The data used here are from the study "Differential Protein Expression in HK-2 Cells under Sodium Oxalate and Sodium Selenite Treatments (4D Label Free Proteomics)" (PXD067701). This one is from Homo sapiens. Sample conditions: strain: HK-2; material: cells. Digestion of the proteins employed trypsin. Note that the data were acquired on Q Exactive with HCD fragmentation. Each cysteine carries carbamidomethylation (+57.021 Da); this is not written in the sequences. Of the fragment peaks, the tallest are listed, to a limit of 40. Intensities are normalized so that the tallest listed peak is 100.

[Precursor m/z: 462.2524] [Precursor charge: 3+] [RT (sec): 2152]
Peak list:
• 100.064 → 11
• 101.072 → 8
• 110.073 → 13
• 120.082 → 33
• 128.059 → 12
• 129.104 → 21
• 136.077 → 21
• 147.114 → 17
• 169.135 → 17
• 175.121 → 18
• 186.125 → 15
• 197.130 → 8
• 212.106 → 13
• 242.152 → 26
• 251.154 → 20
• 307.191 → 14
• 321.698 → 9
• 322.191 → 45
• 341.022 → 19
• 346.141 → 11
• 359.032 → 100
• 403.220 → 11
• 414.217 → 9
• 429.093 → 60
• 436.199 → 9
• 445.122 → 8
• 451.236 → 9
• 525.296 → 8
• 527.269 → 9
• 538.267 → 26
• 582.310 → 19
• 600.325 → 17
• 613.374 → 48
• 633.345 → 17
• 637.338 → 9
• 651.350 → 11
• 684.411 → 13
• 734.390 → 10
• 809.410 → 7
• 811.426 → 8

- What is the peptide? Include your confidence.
  IHAELSPVTDFR (very high, 99%)

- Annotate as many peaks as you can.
  y1+	175.121
y4+	538.267
y5+	637.338
y6+	734.390
b2+	251.154
b3+	322.191
b4+	451.236
b6+	651.350
b6-H2O+	633.345
immonium H	110.073
immonium F	120.082

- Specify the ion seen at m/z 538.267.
  That's y4+ at m/z 538.267, in other words the last 4 residues (TDFR), charge 1+.